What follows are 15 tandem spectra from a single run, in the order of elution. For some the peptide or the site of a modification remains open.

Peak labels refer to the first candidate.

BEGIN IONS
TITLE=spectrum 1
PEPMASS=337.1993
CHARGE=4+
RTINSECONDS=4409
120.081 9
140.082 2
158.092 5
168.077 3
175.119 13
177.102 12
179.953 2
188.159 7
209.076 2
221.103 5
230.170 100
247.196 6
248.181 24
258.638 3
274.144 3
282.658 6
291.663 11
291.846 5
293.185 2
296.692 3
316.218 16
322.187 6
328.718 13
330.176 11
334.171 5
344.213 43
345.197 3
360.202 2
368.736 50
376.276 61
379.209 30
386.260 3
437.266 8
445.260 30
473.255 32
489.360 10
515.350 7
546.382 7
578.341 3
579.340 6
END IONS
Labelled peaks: 120.08 immonium F; 230.17 intact tag; 291.85 y5(3+); 316.22 a1; 334.17 b4(2+); 344.21 b1; 368.74 y4(2+); 376.28 y1; 437.27 y5(2+); 445.26 a2; 473.26 b2; 515.35 y2-NH3
Call: (tmt)-NEHGFRK(tmt) - fairly high, 85%
Monoisotopic mass: 1344.7668 Da | Cleavages seen: 5 of 6 | Taxon: Homo sapiens

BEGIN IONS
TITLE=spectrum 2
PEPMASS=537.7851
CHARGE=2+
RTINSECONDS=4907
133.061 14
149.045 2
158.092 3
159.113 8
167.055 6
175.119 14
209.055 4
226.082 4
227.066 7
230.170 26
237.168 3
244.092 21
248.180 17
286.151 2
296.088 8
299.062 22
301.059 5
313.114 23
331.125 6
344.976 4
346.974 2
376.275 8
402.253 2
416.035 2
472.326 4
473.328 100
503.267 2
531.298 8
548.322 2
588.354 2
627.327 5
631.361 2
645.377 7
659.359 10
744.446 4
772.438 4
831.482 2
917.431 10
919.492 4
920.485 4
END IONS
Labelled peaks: 158.09 y1-NH3; 175.12 y1; 226.08 b2-H2O; 227.07 b2-NH3; 244.09 b2; 313.11 b3-H2O; 331.13 b3; 631.36 y5; 744.45 y6; 831.48 y7
Call: (ac)-NSSLTAQRR - medium, 70%

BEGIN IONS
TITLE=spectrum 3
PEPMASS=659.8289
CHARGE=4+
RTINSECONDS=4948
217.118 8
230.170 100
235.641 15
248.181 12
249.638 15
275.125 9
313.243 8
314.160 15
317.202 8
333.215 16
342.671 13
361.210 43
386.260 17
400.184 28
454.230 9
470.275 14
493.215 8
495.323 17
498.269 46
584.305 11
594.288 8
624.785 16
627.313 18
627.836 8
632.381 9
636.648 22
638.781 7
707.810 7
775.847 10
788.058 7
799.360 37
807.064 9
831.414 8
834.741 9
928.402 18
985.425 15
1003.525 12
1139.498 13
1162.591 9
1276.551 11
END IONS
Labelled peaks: none
Call: no reliable match

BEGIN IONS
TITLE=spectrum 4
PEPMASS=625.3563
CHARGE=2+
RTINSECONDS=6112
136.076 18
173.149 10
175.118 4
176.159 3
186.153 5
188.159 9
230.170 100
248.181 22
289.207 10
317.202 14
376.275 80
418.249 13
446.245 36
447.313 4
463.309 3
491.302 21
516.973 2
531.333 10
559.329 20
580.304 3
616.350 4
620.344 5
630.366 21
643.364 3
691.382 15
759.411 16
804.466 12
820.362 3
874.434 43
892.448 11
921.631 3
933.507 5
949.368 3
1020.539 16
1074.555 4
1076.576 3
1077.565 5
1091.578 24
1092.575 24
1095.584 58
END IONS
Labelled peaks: 230.17 intact tag; 289.21 a1; 317.20 b1; 376.28 y1; 491.30 y2; 531.33 a3; 559.33 b3; 616.35 prec-H2O(2+); 620.34 y3; 630.37 b4; 691.38 y4; 759.41 b5; 874.43 b6; 933.51 y6
Call: (tmt)-SLEAEDK(tmt) - low, 50%; else (tmt)-SELAEDK(tmt) - very low, 30%
These differ by one swap of neighbours.

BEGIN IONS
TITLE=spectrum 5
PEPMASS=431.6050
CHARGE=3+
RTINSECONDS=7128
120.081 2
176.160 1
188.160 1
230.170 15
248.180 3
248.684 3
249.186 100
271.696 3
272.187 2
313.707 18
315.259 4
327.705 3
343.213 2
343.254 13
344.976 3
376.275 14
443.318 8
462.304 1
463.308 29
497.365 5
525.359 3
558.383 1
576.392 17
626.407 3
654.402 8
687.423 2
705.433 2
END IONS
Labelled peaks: none
Call: none found

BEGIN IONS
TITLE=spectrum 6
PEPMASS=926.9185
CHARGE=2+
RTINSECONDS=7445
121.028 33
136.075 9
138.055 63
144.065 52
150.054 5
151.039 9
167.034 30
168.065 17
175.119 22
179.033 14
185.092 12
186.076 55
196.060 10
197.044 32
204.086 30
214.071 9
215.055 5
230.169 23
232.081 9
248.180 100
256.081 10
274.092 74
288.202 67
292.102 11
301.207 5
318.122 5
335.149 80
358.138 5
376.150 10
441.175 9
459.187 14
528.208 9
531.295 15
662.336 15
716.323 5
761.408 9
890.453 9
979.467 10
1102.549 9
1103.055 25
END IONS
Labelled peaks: none
Call: none found

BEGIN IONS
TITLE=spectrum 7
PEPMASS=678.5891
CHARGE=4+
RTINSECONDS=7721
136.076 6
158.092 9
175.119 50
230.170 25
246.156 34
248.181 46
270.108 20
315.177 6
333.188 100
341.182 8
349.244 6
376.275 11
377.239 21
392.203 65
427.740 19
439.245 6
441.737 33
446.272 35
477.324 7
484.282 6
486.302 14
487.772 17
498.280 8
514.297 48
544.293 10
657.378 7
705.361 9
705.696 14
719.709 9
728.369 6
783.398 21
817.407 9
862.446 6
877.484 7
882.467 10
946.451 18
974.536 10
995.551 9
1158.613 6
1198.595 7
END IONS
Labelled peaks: none
Call: not identified

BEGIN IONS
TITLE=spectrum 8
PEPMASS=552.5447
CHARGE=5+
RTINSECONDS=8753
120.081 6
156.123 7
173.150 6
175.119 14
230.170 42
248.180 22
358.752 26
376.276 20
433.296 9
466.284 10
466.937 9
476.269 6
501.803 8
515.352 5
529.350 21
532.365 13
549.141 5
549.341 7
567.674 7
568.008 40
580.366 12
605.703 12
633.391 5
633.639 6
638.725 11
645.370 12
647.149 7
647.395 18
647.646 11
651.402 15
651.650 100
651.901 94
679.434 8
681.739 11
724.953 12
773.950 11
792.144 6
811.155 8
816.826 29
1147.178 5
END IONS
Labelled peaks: none
Call: no peptide assigned

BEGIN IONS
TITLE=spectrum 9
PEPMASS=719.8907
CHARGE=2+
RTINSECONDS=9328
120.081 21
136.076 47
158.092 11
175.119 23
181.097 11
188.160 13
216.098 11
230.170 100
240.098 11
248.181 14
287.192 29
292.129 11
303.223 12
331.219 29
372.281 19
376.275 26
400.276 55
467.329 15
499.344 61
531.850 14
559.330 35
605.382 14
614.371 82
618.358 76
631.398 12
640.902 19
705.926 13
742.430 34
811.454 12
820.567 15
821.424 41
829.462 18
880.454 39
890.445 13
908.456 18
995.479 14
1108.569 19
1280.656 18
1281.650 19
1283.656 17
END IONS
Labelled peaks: none
Call: none found

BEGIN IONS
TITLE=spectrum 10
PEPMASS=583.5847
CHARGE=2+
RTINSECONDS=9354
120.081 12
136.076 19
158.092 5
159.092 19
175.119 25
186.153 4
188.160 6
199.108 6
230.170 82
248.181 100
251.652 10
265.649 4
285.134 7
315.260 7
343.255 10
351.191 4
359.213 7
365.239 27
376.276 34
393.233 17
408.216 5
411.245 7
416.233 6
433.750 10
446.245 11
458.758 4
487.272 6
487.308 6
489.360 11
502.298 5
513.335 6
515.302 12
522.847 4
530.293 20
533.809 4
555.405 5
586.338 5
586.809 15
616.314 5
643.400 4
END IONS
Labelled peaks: none
Call: unassigned

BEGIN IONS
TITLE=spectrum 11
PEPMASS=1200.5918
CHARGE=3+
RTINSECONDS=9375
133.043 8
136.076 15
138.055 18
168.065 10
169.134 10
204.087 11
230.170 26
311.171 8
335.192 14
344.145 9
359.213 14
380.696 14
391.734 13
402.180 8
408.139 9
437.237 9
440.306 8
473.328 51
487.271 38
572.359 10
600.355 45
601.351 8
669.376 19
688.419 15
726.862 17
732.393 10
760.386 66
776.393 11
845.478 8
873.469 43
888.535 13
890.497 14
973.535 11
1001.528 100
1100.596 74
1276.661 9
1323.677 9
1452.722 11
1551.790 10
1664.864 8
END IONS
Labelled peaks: 133.04 immonium C(cam); 136.08 immonium Y; 230.17 intact tag; 311.17 PVN internal; 344.15 VDE internal; 359.21 b1; 402.18 QIC(cam) internal; 408.14 YED internal; 487.27 b2; 572.36 a3; 600.36 b3; 732.39 a4; 760.39 b4; 845.48 a5; 873.47 b5; 973.54 a6; 1001.53 b6; 1100.60 b7; 1551.79 b22-H2O(2+)
Call: (tmt)-EQIC(cam)LQVPVNENDM(ox)K(tmt)VDEVLYEDSSTA - fairly high, 90%
Monoisotopic mass: 3598.7424 Da | Cleavages seen: 7 of 26 | Taxon: Homo sapiens

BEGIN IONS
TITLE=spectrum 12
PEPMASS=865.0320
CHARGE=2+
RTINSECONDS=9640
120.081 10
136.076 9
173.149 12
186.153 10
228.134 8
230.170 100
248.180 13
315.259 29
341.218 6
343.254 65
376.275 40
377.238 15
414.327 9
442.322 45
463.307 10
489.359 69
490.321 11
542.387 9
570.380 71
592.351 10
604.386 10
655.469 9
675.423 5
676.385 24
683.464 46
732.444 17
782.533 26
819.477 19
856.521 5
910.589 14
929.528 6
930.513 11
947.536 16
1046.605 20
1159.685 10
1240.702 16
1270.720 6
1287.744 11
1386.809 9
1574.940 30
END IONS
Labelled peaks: 228.13 VQ internal; 230.17 intact tag; 315.26 a1; 343.25 b1; 376.28 y1; 414.33 a2; 442.32 b2; 489.36 y2; 542.39 a3; 570.38 b3; 604.39 y3; 856.52 prec-NH3(2+); 1240.70 b8; 1287.74 y8; 1386.81 y9
Call: (tmt)-LVQRRQDDIK(tmt) - low, 55%

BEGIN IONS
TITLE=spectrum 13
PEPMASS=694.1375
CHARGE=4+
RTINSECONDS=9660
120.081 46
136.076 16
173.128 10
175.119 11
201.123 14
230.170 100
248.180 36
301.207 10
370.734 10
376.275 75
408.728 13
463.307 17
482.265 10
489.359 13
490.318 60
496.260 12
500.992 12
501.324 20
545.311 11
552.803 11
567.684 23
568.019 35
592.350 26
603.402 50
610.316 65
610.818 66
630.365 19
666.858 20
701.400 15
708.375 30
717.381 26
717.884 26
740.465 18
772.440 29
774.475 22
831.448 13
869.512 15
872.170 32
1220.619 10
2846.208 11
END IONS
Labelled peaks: none
Call: none found

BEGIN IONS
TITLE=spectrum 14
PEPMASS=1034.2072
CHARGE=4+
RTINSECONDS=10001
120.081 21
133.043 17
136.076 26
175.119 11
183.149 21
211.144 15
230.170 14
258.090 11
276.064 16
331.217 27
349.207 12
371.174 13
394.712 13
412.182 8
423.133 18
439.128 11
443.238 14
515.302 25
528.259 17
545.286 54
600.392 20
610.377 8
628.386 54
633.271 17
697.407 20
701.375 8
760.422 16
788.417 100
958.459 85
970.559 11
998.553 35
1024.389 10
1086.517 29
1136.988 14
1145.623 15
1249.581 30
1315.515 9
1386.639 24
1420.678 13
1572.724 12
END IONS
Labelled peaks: none
Call: unknown

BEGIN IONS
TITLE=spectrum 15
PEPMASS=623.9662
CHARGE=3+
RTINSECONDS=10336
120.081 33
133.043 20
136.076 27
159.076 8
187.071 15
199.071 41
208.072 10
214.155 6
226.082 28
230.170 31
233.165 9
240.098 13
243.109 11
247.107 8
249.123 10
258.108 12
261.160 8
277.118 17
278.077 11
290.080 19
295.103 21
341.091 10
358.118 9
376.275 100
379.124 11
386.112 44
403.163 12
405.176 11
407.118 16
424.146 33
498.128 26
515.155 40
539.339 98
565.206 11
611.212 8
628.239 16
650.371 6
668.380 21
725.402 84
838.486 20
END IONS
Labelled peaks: none
Call: none found

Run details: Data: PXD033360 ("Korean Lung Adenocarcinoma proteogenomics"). The sample originates from Homo sapiens. Experimental condition: material: lung tissue; clinical group: never-smoker lung adenocarcinoma without EGFR or ALK alteration; extract: tryptic peptides, high-pH reversed-phase fraction, global proteome; fraction: 21. The peptides result from digestion with trypsin. Tandem mass spectra were obtained on Q Exactive by means of HCD fragmentation.